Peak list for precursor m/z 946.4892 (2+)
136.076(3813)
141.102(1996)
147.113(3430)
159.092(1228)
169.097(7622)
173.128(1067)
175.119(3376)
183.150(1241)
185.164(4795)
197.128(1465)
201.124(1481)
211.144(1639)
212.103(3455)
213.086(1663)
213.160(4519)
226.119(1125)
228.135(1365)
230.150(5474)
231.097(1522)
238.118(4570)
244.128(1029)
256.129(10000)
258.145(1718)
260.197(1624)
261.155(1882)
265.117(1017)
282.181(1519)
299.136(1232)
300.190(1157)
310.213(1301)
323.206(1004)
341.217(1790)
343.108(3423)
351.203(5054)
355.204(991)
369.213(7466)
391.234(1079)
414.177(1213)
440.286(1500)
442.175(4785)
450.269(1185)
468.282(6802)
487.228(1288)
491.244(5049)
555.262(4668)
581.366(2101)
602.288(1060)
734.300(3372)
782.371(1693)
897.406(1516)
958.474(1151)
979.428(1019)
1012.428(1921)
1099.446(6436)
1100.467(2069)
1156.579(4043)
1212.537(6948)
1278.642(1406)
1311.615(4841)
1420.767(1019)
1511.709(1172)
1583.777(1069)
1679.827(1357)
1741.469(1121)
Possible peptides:
  VLPASLVISDDYQTENK	99%
PTMs: none | Elemental formula: C83H134N20O30 | Precursor error: +3.4 ppm | Explained intensity: 52% | Bond coverage: 13 of 16 | Source protein: TELO2-interacting protein 2 (TTI2, Q6NXR4) | Protein's organism: Homo sapiens | Neutral mass: 1890.964 Da | Residues the ladder does not order: V1-L2, Y12-Q13, T14-E15
Annotation:
136.076(3813) [Imm-Y]
141.102(1996) [?]
147.113(3430) [y1+]
159.092(1228) [?]
169.097(7622) [?]
173.128(1067) [?]
175.119(3376) [?]
183.150(1241) [?]
185.164(4795) [a2+]
197.128(1465) [?]
201.124(1481) [?]
211.144(1639) [?]
212.103(3455) [?]
213.086(1663) [?]
213.160(4519) [b2+]
226.119(1125) [?]
228.135(1365) [?]
230.150(5474) [?]
231.097(1522) [?]
238.118(4570) [int(PAS-H2O)]
244.128(1029) [y2-NH3+]
256.129(10000) [int(PAS)]
258.145(1718) [?]
260.197(1624) [?]
261.155(1882) [y2+]
265.117(1017) [?]
282.181(1519) [int(LPA)]
299.136(1232) [?]
300.190(1157) [int(SLV)]
310.213(1301) [b3+]
323.206(1004) [?]
341.217(1790) [?]
343.108(3423) [?]
351.203(5054) [?]
355.204(991) [?]
369.213(7466) [int(LPAS)]
391.234(1079) [?]
414.177(1213) [?]
440.286(1500) [a5+]
442.175(4785) [?]
450.269(1185) [b5-H2O+]
468.282(6802) [b5+]
487.228(1288) [?]
491.244(5049) [y4+]
555.262(4668) [?]
581.366(2101) [b6+]
602.288(1060) [y5-NH3+]
734.300(3372) [?]
782.371(1693) [y6+]
897.406(1516) [y7+]
958.474(1151) [?]
979.428(1019) [?]
1012.428(1921) [y8+]
1099.446(6436) [y9+]
1100.467(2069) [?]
1156.579(4043) [?]
1212.537(6948) [y10+]
1278.642(1406) [?]
1311.615(4841) [y11+]
1420.767(1019) [?]
1511.709(1172) [y13+]
1583.777(1069) [?]
1679.827(1357) [y15+]
1741.469(1121) [?]

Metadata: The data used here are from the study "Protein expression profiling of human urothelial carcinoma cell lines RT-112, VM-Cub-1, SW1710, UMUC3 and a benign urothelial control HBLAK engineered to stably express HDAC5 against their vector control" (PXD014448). Organism: Homo sapiens. The study examines how stable lentiviral overexpression of HDAC5 changes the proteome of four urothelial carcinoma cell lines (RT112, VM-Cub-1, SW1710, UM-UC-3), each compared with its vector-only control. A benign immortalized urothelial cell line (HBLAK) with vector only was included as a non-cancerous reference. Sample conditions: strain: UM-UC-3; material: cultured cells; genotype: empty vector control; health: urothelial carcinoma; medium: DMEM GlutaMAX with 10% fetal calf serum. The digesting enzyme was trypsin. The peptide ions were fragmented by HCD; the mass spectrometer was Q Exactive.